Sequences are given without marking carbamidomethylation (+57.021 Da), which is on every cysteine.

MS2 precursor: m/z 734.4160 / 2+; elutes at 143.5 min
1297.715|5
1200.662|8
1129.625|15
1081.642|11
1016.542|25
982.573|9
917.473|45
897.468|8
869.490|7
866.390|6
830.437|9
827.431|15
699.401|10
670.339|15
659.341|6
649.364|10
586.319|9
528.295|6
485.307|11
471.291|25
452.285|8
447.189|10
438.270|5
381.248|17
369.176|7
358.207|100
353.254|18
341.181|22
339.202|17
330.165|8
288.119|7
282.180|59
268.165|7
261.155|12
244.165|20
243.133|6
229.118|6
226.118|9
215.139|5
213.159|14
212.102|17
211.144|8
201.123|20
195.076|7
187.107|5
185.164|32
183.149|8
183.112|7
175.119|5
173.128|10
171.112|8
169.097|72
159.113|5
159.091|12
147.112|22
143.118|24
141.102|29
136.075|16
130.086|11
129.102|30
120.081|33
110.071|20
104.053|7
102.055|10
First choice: GIPALVSMLDIPNK, near certain
Monoisotopic mass: 1466.8167 Da
Mass error: +0.5 ppm
Explained intensity: 50%
Backbone bonds with an ion: 12 of 13
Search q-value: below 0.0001
Source protein: Catenin delta 1 (CTNND1, A0A671YTA6)
Residues the ladder does not order: G1-I2
What each peak is:
* 104.053 = imm. M
* 129.102 = y1-H2O
* 130.086 = y1-NH3
* 143.118 = a2
* 147.112 = y1
* 171.112 = b2
* 261.155 = y2
* 268.165 = b3
* 282.180 = int. IPA
* 339.202 = b4
* 341.181 = y3-NH3
* 358.207 = y3
* 381.248 = int. PALV
* 447.189 = int. SMLD
* 452.285 = b5
* 471.291 = y4
* 586.319 = y5
* 649.364 = y12++
* 699.401 = y6
* 830.437 = y7
* 917.473 = y8
* 1016.542 = y9
* 1129.625 = y10
* 1200.662 = y11
* 1297.715 = y12

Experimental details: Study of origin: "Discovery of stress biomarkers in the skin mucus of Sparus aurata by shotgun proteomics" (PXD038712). Sampled organism(s): Sparus aurata. The sample: material: skin mucus; treatment: repeated net-handling. Protease for the digest: trypsin. Data were collected on Q Exactive.